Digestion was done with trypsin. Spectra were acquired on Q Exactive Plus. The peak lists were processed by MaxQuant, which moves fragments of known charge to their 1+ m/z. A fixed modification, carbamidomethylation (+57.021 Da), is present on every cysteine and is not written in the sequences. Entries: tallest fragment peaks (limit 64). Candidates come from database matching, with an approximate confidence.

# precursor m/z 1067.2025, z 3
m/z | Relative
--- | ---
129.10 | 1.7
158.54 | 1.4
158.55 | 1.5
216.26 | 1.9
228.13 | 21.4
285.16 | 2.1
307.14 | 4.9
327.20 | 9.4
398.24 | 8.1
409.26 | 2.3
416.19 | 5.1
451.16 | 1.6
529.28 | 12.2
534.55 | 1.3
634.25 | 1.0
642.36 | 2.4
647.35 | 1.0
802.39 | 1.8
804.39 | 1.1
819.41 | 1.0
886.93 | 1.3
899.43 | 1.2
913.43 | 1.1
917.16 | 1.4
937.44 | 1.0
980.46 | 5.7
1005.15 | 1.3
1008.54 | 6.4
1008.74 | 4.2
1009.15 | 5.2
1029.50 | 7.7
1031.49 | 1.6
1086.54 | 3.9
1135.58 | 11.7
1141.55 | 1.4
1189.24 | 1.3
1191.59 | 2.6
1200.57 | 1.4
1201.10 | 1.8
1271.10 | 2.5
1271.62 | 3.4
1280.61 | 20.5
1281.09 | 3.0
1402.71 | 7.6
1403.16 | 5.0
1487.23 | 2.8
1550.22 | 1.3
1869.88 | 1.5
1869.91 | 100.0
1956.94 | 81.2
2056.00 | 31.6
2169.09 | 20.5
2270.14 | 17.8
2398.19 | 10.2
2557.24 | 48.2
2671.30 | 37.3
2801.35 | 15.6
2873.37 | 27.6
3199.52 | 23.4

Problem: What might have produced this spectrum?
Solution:
1. INVAMICQTLVSPPEGNQEISRDNILCK (prob. 0.99)

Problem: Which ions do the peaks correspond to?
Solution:
129.10: y(1)-H2O
228.13: b(2)
285.16: NVA internal
307.14: y(2)
327.20: b(3)
398.24: b(4)
416.19: NVAM internal
529.28: b(5)
642.36: b(6)
647.35: y(5)
802.39: b(7)
886.93: y(15)++
913.43: b(8)-NH3
1031.49: b(9)
1135.58: y(20)++
1271.10: y(22)-NH3++
1869.91: y(16)
1956.94: y(17)
2056.00: y(18)
2169.09: y(19)
2270.14: y(20)
2398.19: y(21)
2671.30: y(23)
2873.37: y(25)

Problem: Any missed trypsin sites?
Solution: 1, C-terminal to R22.

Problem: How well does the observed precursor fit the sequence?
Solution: Referenced to the computed m/z of 1067.2018, the error is +0.7 ppm.